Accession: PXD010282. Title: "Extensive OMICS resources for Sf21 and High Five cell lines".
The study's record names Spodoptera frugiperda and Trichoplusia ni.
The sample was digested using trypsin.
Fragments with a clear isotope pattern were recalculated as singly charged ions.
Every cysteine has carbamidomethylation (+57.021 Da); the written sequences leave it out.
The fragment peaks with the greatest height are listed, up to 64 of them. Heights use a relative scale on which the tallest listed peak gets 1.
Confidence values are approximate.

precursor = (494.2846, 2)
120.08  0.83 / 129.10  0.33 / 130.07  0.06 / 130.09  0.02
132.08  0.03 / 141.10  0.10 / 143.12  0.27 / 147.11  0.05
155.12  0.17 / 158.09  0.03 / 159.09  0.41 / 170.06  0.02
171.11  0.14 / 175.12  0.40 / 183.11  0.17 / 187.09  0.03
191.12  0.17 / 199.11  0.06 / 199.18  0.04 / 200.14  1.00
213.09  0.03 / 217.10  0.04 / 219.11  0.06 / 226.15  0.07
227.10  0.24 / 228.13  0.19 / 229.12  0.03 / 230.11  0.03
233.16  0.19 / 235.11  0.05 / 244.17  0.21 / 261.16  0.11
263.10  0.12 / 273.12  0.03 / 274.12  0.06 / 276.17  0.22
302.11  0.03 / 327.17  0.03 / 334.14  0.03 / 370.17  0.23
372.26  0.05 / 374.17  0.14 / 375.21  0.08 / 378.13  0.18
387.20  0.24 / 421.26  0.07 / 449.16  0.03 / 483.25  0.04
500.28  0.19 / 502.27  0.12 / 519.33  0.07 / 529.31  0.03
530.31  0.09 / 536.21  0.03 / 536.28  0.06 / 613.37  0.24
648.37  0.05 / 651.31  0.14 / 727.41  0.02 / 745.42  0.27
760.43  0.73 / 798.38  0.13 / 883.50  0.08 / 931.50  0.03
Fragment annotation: 175.12 y(1), 387.20 y(3), 500.28 y(4), 613.37 y(5), 760.43 y(6), 228.13 b(2), 158.09 y(1)-NH3, 273.12 y(2)-NH3, 370.17 y(3)-NH3, 483.25 y(4)-NH3, 200.14 a(2), 213.09 int(PD), 233.16 int(IF-CO), 261.16 int(IF), 120.08 immonium F
Suggested sequence: NIFIIPDR
Confidence: 0.99
Chemical formula: C46H74N12O12
Mass error: -0.3 ppm
Share of listed intensity explained: 48%
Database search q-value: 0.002
Residues the ladder does not order: N1-I2, P6-D7